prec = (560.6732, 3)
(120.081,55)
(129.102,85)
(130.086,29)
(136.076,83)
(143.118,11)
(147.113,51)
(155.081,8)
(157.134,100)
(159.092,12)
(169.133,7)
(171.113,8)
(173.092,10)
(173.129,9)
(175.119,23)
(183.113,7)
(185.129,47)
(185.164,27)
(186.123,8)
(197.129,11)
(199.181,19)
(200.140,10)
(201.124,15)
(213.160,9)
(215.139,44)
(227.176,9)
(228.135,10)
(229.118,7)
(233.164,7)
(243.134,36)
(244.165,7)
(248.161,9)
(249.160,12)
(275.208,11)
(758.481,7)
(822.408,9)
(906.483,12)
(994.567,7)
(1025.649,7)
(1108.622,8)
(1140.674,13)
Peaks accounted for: {"129.10": "y1-H2O+", "130.09": "y1-NH3+", "147.11": "y1+", "157.13": "a2+", "185.13": "b2+", "275.21": "y2+", "1025.65": "y9+", "1140.67": "y10+"}
Interpretation: ALLELDAELRPALKK (very likely, 90%)
Precursor error: -0.2 ppm
Intensity explained: 40%
Bonds covered: 5 of 14
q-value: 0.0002
Observed mass: 1678.998 Da

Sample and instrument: Peptides were generated by digestion with trypsin. For these measurements the instrument was Q Exactive HF and fragmentation was done by HCD.